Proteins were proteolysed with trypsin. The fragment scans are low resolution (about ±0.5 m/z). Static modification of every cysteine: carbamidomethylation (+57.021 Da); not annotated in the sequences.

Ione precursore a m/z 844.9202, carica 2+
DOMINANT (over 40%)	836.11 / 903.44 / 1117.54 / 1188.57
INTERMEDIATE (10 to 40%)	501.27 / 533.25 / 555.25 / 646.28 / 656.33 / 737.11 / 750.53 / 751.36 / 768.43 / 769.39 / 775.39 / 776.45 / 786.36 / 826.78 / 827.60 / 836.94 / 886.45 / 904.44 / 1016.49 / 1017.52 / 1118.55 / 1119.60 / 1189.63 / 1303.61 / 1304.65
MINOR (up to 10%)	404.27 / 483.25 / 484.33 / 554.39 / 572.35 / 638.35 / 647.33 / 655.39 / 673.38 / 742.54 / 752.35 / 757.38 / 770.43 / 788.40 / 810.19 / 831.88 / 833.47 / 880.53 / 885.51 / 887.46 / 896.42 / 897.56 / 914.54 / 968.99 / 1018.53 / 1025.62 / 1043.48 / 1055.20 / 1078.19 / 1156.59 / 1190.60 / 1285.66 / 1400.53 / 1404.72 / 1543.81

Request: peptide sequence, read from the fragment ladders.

The precursor ion at m/z 844.9202 carries charge 2+, so its neutral mass is 1687.826 Da.

y series, C-terminal end first, starting from the mass of water plus a proton (19.018):
y 404.27: +385.25 = unidentified residues
y 533.25: +128.98 = E
y 646.28: +113.03 = L/I
y 775.39: +129.11 = E
y 903.44: +128.05 = K/Q
y 1016.49: +113.05 = L/I
y 1117.54: +101.05 = T
y 1188.57: +71.03 = A
y 1303.61: +115.04 = D
y 1404.72: +101.11 = T
Taking the last y ion from MH+ leaves 284.11 = a mass that would fit F + H, or H + M(+15.99), or K/Q + R

b-ion ladder, read starting at the N-terminus, from a single proton (1.007):
b 501.27: +500.26 = unidentified residues
b 572.35: +71.08 = A
b 673.38: +101.03 = T
b 786.36: +112.98 = L/I
b 914.54: +128.18 = K/Q
b 1043.48: +128.94 = E
b 1156.59: +113.11 = L/I
b 1400.53: +243.94 = a mass that would fit D + E, or F + P, or L/I + M, or M(+15.99) + P
Gap between the last b ion and the whole peptide (MH+, less water): 270.29 = a mass that would fit N + R

The complement of y 404.27 lies 114.96 from b 1400.53: D

What the steps support is (284.11 Da)TDATL(K/Q)ELED(270.29 Da); they leave the rest open. L = Leu or Ile.

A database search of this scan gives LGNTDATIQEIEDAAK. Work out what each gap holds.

LGN accounts for the 284.11 gap (calc. 284.148).
AAK accounts for the 270.29 gap (calc. 270.169).
The peptide's calculated mass is 1687.826 Da.

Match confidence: near certain, 99%
Peak labels: y4 404.27, y5 533.25, y6 646.28, y7 775.39, y8 903.44, y9 1016.49, y10 1117.54, y11 1188.57, y12 1303.61, y13 1404.72, y15²⁺ 788.40, b5 501.27, b6 572.35, b7 673.38, b8 786.36, b9 914.54, b10 1043.48, b11 1156.59, b13 1400.53, y7-H2O 757.38, b5-H2O 483.25, b5-NH3 484.33, b6-NH3 555.25, b7-H2O 655.39, b7-NH3 656.33, b8-H2O 768.43, b8-NH3 769.39, b9-H2O 896.42, a9 or y8-NH3 886.45, precursor-H2O²⁺ 836.11, y6 M+1 647.33, b8-NH3 M+1 770.43, y7 M+1 776.45, y8 M+1 904.44, y9 M+1 1017.52, y10 M+1 1118.55, y11 M+1 1189.63, y12 M+1 1304.65